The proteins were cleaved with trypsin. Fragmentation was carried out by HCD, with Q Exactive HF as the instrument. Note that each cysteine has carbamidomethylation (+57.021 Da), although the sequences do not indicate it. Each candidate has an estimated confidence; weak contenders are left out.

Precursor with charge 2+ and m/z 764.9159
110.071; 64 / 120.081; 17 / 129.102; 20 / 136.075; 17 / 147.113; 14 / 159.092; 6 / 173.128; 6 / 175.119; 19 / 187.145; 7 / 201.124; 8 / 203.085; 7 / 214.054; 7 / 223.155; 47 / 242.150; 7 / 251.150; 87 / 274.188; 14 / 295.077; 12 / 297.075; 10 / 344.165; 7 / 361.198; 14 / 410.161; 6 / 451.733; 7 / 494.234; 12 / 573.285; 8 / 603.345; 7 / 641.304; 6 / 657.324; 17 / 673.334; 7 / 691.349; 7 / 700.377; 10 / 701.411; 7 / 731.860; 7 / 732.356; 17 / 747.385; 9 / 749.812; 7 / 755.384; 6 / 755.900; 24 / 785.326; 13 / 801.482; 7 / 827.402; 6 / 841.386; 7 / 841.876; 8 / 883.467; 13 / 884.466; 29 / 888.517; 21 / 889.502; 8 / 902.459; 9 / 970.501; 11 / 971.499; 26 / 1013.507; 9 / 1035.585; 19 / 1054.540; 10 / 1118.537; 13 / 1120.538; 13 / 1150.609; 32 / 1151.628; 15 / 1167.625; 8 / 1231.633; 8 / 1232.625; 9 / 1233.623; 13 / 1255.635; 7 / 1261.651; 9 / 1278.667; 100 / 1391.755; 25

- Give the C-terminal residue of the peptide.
  Arginine, i.e. R.

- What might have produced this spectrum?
  HLQDFSVVLSEVR
Estimated probability: 0.90

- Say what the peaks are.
  110.07 imm. H
120.08 imm. F
173.13 internal LS-CO
175.12 y1
201.12 internal LS
223.16 a2
242.15 internal LQ
251.15 b2
274.19 y2
361.20 b3-H2O
494.23 b4
603.35 y5
641.30 b5
755.90 precursor-H2O++
801.48 y7
827.40 b7
888.52 y8
1035.59 y9
1150.61 y10
1255.64 b11
1261.65 y11-NH3
1278.67 y11
1391.76 y12

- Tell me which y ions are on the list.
  y1, y2, y5, y7, y8, y9, y10, y11 and y12.